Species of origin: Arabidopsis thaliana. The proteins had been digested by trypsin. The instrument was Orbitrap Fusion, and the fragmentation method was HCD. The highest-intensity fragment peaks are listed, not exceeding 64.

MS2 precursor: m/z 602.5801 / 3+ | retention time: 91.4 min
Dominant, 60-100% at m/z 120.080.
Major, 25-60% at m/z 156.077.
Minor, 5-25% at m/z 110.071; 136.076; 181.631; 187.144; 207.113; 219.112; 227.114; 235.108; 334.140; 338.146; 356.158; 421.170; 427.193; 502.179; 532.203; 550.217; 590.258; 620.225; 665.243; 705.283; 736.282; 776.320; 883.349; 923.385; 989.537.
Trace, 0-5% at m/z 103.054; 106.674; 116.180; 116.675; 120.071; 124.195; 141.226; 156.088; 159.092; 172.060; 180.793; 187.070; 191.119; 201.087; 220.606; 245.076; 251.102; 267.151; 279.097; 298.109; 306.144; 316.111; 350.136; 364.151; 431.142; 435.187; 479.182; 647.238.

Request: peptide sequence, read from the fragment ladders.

Precursor m/z 602.5801 at 3+ works out to 1804.718 Da neutral mass.

y ions in order from the C-terminus, measured from water plus a proton (19.018):
y1 156.077: +137.059 = H
y2 227.114: +71.037 = A
y3 356.158: +129.044 = E
y4 427.193: +71.035 = A
y5 590.258: +163.065 = Y
y6 705.283: +115.025 = D
y7 776.320: +71.037 = A
y8 923.385: +147.065 = F
From the last y ion to the whole peptide (MH+): 882.34 = an unresolved gap

b series from the N-terminal end, starting value H+ (1.007):
b2 235.108: +234.101 = a gap that fits A + Y, or F + S, or H + P (order open)
b3 306.144: +71.036 = A
b4 421.170: +115.026 = D
b5 550.217: +129.047 = E
b6 665.243: +115.026 = D
b7 736.282: +71.039 = A
b8 883.349: +147.067 = F

Putting the steps together: <gap 234.101>ADEDAFFADYAEAH. This is not a full sequence.

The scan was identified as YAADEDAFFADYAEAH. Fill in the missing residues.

234.101: YA, 234.100 by calculation
Its calculated mass is 1804.722 Da, and the precursor gives 1804.718.

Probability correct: 0.99
Labelled peaks: 156.077 is y1 | 227.114 is y2 | 356.158 is y3 | 427.193 is y4 | 590.258 is y5 | 705.283 is y6 | 776.320 is y7 | 923.385 is y8 | 235.108 is b2 | 306.144 is b3 | 421.170 is b4 | 550.217 is b5 | 665.243 is b6 | 736.282 is b7 | 883.349 is b8 | 338.146 is y3-H2O | 532.203 is b5-H2O | 647.238 is b6-H2O | 207.113 is a2 | 187.070 is AD internal | 191.119 is AF-CO internal | 201.087 is AE internal | 219.112 is AF internal | 245.076 is DE internal | 251.102 is DY-CO internal | 279.097 is DY internal | 316.111 is ADE internal | 334.140 is DAF internal | 350.136 is ADY internal | 364.151 is YAE internal | 431.142 is ADED internal | 435.187 is YAEA internal | 110.071 is Imm-H | 120.080 is Imm-F | 136.076 is Imm-Y